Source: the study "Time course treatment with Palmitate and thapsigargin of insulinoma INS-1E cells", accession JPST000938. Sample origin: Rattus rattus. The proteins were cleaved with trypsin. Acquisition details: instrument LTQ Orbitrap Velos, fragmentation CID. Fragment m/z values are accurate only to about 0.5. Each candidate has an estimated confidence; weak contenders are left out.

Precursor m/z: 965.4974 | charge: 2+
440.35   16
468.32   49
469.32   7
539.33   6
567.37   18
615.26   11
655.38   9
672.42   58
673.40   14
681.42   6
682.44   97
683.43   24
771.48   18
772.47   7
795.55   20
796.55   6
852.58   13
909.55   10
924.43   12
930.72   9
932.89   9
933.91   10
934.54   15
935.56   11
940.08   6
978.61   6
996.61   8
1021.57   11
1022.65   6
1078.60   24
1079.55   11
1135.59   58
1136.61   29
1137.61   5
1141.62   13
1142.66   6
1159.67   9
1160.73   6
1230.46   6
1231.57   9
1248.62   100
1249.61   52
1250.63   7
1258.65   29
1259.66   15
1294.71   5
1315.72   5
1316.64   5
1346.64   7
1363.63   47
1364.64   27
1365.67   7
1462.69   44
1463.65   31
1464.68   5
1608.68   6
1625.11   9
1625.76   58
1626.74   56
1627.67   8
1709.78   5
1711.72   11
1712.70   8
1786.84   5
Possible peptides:
- (+304.21)-YVDLGGSYVGPTQNR [very strong]
Modifications: an iTRAQ 8-plex tag on the N-terminus; Molecular formula: C78[13C]7H132N23[15N]O27; Theoretical neutral mass: 1928.9899 Da; Error: -5.0 ppm; Matched intensity: 79%; Cleavages seen: 10 of 14; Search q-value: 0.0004; Source protein: Amine oxidase [flavin-containing] B (Maob, P19643); Residues: 53-67; Neutral mass: 1928.980 Da; Stretches of unproven order: P11-R15
Marked peaks: y12 1248.62 | b3 682.44 | y6 672.42 | y11 1135.59 | y12 M+1 1249.61 | b1 468.32 | y13 1363.63 | y14 1462.69 | y14 M+1 1463.65 | y11 M+1 1136.61 | b9 1258.65 | y13 M+1 1364.64 | y10 1078.60 | b3 M+1 683.43 | b4 795.55 | y7 771.48 | b2 567.37 | a1 440.35 | b9 M+1 1259.66 | y8 934.54 | y6 M+1 673.40 | b5 852.58 | b8-H2O 1141.62 | y10 M+1 1079.55 | y5 615.26 | y8 M+1 935.56 | y9 1021.57 | b6 909.55 | y12-NH3 1231.57 | b8 1159.67 | y6-NH3 655.38 | b7 996.61 | b1 M+1 469.32 | y7 M+1 772.47 | y13-NH3 1346.64 | b8 M+1 1160.73 | b4 M+1 796.55 | a2 539.33 | y9 M+1 1022.65 | b7-H2O 978.61 | b10 1315.72 | b10 M+1 1316.64